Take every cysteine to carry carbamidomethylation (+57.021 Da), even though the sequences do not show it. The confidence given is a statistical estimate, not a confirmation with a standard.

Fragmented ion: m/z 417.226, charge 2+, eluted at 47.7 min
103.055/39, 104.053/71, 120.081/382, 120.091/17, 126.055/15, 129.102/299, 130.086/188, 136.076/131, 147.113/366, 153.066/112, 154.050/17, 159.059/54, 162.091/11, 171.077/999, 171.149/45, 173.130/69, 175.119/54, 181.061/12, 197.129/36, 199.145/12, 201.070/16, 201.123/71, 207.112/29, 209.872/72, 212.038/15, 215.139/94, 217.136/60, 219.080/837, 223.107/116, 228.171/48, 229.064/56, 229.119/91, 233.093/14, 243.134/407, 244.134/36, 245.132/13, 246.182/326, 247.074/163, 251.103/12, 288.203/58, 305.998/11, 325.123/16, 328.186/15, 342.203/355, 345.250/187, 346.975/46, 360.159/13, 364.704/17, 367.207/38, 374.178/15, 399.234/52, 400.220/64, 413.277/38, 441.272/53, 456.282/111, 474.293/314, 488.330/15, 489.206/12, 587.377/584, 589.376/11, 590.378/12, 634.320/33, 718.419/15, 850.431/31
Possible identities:
  DMIEVVK | 99%
Intensity explained: 64%
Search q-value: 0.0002
Order taken from the database: none
Labelled peaks: {"104.053": "M immonium", "129.102": "y1-H2O", "130.086": "y1-NH3", "147.113": "y1", "171.149": "int(VV-CO)", "199.145": "int(VV)", "201.123": "int(EV-CO)", "215.139": "int(IE-CO)", "217.136": "int(MI-CO)", "219.080": "a2", "228.171": "y2-H2O", "229.064": "b2-H2O", "229.119": "int(EV)", "243.134": "int(IE)", "245.132": "int(MI)", "246.182": "y2", "247.074": "b2", "328.186": "int(EVV)", "342.203": "int(IEV)", "345.250": "y3", "360.159": "b3", "374.178": "int(MIE)", "441.272": "int(IEVV)", "456.282": "y4-H2O", "474.293": "y4", "489.206": "b4", "587.377": "y5", "718.419": "y6"}

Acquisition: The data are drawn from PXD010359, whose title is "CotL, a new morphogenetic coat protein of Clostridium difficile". The sample was obtained from Clostridioides difficile 630. Sample details: strain: 630; material: spores; extract: total spore proteins, urea 8 M. Protein cleavage by trypsin. Spectra were acquired by HCD fragmentation; the instrument was Q Exactive HF.